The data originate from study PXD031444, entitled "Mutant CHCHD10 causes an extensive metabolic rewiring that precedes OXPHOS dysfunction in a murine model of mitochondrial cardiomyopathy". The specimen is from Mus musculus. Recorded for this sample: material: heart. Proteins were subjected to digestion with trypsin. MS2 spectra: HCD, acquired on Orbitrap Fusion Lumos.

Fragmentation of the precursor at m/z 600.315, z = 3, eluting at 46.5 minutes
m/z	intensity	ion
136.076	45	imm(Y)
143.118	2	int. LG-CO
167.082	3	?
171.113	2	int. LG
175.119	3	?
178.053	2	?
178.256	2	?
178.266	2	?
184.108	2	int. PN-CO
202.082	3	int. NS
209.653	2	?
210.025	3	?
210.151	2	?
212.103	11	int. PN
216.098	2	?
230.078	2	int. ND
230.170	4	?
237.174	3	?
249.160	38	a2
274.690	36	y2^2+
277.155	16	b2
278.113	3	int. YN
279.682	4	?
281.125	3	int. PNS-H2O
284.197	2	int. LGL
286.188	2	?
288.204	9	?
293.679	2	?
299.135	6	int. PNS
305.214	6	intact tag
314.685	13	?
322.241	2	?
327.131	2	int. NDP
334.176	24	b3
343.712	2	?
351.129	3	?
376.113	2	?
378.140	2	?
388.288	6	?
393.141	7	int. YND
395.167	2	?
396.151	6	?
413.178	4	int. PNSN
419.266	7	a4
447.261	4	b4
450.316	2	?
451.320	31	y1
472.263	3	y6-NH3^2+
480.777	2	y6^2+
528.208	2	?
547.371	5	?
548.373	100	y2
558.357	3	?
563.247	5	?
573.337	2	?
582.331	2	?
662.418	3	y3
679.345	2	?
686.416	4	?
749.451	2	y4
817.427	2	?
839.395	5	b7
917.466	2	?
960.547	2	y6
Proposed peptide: YLGLYNDPNSNPK[TMTpro] (0.99)
PTMs: a TMTpro tag on K13
Molecular formula: C75[13C]7H124N18[15N]2O25
Explained intensity: 77%
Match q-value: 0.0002
From protein: Electrogenic aspartate/glutamate antiporter SLC25A12, mitochondrial (Slc25a12, Q8BH59)
Position in protein: 43-55